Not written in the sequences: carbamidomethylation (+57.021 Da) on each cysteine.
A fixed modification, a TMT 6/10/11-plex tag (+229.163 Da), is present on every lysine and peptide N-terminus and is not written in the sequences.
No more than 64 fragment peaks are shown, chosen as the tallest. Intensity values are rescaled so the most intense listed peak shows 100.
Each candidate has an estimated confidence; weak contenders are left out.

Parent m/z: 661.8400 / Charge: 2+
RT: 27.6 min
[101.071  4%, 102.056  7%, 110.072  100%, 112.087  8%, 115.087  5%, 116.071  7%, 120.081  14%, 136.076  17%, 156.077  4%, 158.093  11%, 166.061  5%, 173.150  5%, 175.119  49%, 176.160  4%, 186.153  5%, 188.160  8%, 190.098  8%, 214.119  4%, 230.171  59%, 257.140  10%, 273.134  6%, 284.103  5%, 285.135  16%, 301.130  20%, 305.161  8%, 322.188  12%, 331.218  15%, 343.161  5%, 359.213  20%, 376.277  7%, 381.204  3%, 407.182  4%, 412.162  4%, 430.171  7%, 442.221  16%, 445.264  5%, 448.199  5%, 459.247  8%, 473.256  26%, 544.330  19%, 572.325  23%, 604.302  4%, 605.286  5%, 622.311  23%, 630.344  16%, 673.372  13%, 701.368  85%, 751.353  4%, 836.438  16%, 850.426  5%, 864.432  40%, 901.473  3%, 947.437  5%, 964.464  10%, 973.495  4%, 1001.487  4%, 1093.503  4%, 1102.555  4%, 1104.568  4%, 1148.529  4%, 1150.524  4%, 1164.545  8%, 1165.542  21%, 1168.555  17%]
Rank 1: ENVEYHFR (high)
Elemental formula: C57[13C]4H88N15[15N]O17
Intensity explained: 82%
Bonds covered: 7 of 7
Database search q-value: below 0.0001
Neutral mass: 1321.665 Da
Stretches of unproven order: none
Matched peaks:
immonium H	110.07
b4	701.37
cleaved tag	230.17
y1	175.12
b5	864.43
b2	473.26
b3	572.33
y4	622.31
internal YH	301.13
b1	359.21
a3	544.33
immonium Y	136.08
y3-NH3	442.22
a5	836.44
internal HF	285.14
a1	331.22
immonium F	120.08
a4	673.37
y2	322.19
y1-NH3	158.09
y7	964.46
internal HF-CO	257.14
y2-NH3	305.16
y3	459.25
immonium R-NH3	112.09
internal EYH	430.17
immonium E	102.06
internal YH-CO	273.13
y7-NH3	947.44
y6	850.43
a2	445.26
internal YHF	448.20
internal NVE	343.16
y4-NH3	605.29
y4-H2O	604.30
a6	973.50
internal EYH-H2O	412.16
b6	1001.49
internal NV	214.12
y5	751.35

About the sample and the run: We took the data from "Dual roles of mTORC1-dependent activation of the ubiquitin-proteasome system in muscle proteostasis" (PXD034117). Sampled organism(s): Mus musculus. Conditions of this sample: material: skeletal muscle. enzyme=trypsin. The experiment used Q Exactive HF as its mass spectrometer.